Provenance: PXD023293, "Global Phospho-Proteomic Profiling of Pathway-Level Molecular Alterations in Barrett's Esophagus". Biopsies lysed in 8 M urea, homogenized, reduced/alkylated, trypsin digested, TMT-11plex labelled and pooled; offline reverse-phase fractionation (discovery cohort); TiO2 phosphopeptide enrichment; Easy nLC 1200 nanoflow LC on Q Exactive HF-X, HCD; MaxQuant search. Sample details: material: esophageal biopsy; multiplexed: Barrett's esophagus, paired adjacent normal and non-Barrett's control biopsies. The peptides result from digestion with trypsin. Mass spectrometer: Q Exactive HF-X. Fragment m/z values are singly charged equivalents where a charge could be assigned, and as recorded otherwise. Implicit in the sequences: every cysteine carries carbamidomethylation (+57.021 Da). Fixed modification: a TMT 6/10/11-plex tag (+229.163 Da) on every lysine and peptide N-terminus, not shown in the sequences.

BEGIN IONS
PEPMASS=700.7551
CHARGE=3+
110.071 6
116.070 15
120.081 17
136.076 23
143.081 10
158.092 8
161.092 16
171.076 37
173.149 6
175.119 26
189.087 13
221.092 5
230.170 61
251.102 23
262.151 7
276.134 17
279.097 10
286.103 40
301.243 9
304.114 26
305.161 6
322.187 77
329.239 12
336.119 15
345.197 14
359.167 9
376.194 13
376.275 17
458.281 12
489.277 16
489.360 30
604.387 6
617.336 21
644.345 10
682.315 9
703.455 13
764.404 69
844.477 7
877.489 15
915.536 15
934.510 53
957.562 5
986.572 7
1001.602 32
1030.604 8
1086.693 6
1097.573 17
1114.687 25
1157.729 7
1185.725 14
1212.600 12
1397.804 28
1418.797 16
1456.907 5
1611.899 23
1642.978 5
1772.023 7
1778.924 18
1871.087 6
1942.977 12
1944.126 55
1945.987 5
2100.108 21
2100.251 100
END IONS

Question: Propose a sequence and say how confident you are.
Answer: VEGEIKAPDVDIK (confidence 0.98)

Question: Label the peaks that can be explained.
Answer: 376.275 y1, 489.360 y2, 604.387 y3, 703.455 y4, 915.536 y6, 986.572 y7, 1456.907 y9, 1642.978 y11, 1772.023 y12, 329.239 b1, 458.281 b2, 644.345 b4, 1114.687 b6, 1185.725 b7, 1397.804 b9, 1611.899 b11, 301.243 a1, 1086.693 a6, 1157.729 a7, 2100.251 precursor, 230.170 whole tag

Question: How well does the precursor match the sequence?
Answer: The calculated value is m/z 700.7555, and the resulting error is -0.6 ppm.